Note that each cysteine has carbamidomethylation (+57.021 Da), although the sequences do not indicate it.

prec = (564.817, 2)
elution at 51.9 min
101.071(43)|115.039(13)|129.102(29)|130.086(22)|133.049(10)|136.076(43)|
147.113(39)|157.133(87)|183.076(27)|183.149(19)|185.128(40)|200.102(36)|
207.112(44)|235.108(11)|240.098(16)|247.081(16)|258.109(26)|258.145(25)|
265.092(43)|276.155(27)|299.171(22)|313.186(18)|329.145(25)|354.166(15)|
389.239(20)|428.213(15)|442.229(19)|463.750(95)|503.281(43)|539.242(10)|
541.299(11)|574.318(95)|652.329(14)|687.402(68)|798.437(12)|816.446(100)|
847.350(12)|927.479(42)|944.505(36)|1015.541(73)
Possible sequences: {"IAQEIANLEK": "99%"}
Mods: none; Formula: C49H85N13O17; Share of listed intensity explained: 79%; Backbone bonds with an ion: 9 of 9; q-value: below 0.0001; Measured neutral mass: 1127.619 Da
Identified fragments: y1 (147.113), y2 (276.155), y3 (389.239), y4 (503.281), y5 (574.318), y6 (687.402), y7 (816.446), y8 (944.505), y9 (1015.541), b2 (185.128), b3 (313.186), b4 (442.229), y1-H2O (129.102), y1-NH3 (130.086), y2-H2O (258.145), y7-H2O (798.437), y8-NH3 (927.479), y8-H2O^2 (463.750), a2 (157.133), int(AQ) (200.102), int(QE-H2O) (240.098), int(QE) (258.109), int(IAN) (299.171), int(AQE) (329.145), int(EIAN) (428.213), imm(Q) (101.071)

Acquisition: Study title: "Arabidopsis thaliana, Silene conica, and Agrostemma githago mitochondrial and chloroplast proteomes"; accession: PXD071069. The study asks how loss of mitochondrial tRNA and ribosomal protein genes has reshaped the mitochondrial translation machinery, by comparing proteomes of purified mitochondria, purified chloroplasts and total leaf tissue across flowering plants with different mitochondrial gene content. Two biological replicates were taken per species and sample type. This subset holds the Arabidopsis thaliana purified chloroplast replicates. Experimental condition: organism: Arabidopsis thaliana; strain: Col-0; material: purified chloroplasts from rosette leaves; time: about 9 weeks after sowing; medium: potting mix, short day (10 h light); extract: PreOmics iST lysis, S-trap tryptic digest. Cleaved with trypsin. The measurements used Q Exactive HF as the mass spectrometer and HCD for fragmentation.